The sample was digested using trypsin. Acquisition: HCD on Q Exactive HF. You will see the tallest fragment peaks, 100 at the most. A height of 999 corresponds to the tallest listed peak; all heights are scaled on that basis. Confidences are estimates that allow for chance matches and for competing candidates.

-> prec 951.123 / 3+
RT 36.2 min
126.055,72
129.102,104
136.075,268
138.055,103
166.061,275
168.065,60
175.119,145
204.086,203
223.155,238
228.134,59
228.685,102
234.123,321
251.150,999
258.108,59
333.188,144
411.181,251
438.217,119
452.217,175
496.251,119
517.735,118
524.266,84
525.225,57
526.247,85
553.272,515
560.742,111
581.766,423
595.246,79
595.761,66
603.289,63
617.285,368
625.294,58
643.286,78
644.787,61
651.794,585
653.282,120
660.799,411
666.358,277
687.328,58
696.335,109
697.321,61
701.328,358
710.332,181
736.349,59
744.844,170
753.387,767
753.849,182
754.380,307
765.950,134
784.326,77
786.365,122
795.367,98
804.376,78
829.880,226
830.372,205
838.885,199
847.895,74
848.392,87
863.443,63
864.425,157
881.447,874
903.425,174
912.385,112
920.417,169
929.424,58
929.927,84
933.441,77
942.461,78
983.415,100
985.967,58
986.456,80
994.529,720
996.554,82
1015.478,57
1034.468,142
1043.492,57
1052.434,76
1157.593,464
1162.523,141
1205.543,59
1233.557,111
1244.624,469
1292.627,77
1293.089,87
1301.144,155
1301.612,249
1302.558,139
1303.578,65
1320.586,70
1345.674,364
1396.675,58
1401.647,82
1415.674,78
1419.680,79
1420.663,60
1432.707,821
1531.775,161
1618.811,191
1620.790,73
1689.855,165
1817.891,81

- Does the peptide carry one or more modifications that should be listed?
  Yes, this peptide carries carbamidomethylation on C3.

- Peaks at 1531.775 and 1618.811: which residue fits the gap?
  The distance between the peaks is 87.036, which fits the residue mass of serine (S), 87.032.

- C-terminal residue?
  Arginine, symbol R.

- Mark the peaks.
  175.119 (y1) | 333.188 (y3) | 496.251 (y4) | 553.272 (y5) | 666.358 (y6) | 753.387 (y7) | 881.447 (y8) | 994.529 (y9) | 1157.593 (y10) | 1244.624 (y11) | 1345.674 (y12) | 1432.707 (y13) | 1531.775 (y14) | 1618.811 (y15) | 1689.855 (y16) | 1817.891 (y17) | 1043.492 (y19(2+)) | 251.150 (b2) | 411.181 (b3) | 524.266 (b4) | 903.425 (b7) | 452.217 (b7(2+)) | 1034.468 (b8) | 517.735 (b8(2+)) | 1162.523 (b9) | 581.766 (b9(2+)) | 1233.557 (b10) | 617.285 (b10(2+)) | 1320.586 (b11) | 660.799 (b11(2+)) | 710.332 (b12(2+)) | 753.849 (b13(2+)) | 804.376 (b14(2+)) | 847.895 (b15(2+)) | 929.424 (b16(2+)) | 985.967 (b17(2+)) | 863.443 (y8-18) | 864.425 (y8-17) | 1415.674 (y13-17) | 1303.578 (b11-17) | 651.794 (b11-18(2+)) | 1401.647 (b12-18) | 701.328 (b12-18(2+)) | 744.844 (b13-18(2+)) | 795.367 (b14-18(2+)) | 838.885 (b15-18(2+)) | 920.417 (b16-18(2+)) | 223.155 (a2) | 136.075 (immonium Y) | 848.392 (b15(2+)+i) | 929.927 (b16(2+)+i)

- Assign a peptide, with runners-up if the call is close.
  LHC[Carbamidomethyl]LQNHMQASVSTSYLQSLGYSAR
Estimated probability: 99%

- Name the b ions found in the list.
  b2, b3, b4, b7, b8, b9, b10, b11, b12, b13, b14, b15, b16 and b17.

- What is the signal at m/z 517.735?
  m/z 517.735 is due to b8(2+), that is, the first 8 residues (LHCLQNHM), charge 2+.